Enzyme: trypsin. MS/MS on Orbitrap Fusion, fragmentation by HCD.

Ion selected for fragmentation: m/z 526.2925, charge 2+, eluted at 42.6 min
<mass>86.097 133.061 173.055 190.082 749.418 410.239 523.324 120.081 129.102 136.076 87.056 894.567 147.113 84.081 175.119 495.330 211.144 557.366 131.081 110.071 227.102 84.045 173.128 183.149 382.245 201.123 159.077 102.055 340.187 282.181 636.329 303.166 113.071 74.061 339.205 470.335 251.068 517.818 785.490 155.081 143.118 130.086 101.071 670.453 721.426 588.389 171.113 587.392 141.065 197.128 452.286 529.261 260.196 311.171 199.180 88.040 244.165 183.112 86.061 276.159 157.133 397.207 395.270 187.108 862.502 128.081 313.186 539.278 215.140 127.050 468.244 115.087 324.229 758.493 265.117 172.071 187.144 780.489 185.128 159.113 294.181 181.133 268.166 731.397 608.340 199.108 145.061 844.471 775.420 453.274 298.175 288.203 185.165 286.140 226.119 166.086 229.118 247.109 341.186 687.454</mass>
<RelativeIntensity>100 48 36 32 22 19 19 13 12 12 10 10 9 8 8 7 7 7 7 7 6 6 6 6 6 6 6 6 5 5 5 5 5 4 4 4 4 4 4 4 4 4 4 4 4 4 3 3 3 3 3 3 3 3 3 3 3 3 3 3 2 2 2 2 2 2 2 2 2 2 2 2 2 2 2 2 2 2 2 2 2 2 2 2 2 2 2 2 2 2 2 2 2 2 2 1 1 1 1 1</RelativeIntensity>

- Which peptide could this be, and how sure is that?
  #1 IPLAGAPEIGN (99%)

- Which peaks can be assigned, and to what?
  84.045 imm. E-H2O, 86.097 imm. L/I, 87.056 imm. N, 102.055 imm. E, 133.061 y1, 143.118 int. IG-CO, 157.133 int. LA-CO, 171.113 int. IG, 172.071 y2-H2O, 173.055 y2-NH3, 183.149 a2, 185.128 int. LA, 190.082 y2, 199.108 int. PE-CO, 211.144 b2, 226.119 int. GAP, 227.102 int. PE, 282.181 int. PLA, 286.140 y3-NH3, 303.166 y3, 313.186 int. LAGA, 324.229 b3, 339.205 int. PLAG, 340.187 int. PEI, 397.207 int. PEIG, 410.239 int. PLAGA, 452.286 b5, 495.330 a6, 523.324 b6, 529.261 y5, 721.426 a8, 749.418 b8, 862.502 b9

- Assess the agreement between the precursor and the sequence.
  Taking 526.2928 as the calculated m/z, the error equals -0.5 ppm.